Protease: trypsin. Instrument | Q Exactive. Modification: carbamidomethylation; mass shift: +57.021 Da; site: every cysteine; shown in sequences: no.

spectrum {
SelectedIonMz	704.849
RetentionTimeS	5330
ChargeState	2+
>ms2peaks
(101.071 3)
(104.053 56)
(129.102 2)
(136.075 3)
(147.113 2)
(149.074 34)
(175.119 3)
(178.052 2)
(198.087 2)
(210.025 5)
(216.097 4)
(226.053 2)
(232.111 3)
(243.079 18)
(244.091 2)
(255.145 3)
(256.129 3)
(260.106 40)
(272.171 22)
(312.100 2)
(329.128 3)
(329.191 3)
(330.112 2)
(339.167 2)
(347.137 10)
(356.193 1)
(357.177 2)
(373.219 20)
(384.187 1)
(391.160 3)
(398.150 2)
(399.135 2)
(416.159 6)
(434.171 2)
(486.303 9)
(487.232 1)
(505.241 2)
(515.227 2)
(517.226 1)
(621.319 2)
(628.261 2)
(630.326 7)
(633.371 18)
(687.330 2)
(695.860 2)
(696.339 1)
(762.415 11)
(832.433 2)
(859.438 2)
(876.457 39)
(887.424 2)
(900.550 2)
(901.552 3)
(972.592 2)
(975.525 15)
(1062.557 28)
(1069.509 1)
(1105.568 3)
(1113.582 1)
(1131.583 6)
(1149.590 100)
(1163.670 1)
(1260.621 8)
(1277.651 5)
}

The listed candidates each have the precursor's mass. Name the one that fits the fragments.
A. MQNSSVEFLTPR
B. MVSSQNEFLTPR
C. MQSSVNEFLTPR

Result: C, MQSSVNEFLTPR. Counting the matched b and y ions gives 9 for A, 8 for B and 14 for C.

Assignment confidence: 99%
Identified fragments: 175.119 y1 +R, 272.171 y2 +P, 373.219 y3 +T, 486.303 y4 +L, 633.371 y5 +F, 762.415 y6 +E, 876.457 y7 +N, 975.525 y8 +V, 1062.557 y9 +S, 1149.590 y10 +S, 1277.651 y11 +Q, 260.106 b2 +MQ, 347.137 b3 +S, 434.171 b4 +S, 255.145 y2-NH3, 356.193 y3-NH3, 859.438 y7-NH3, 1131.583 y10-H2O, 1260.621 y11-NH3, 630.326 y11-H2O^2, 243.079 b2-NH3, 329.128 b3-H2O, 330.112 b3-NH3, 416.159 b4-H2O, 515.227 b5-H2O, 232.111 a2, 696.339 parent-NH3^2, 198.087 int QS-H2O, 216.097 int QS, 244.091 int NE, 391.160 int NEF, 101.071 immonium Q, 104.053 immonium M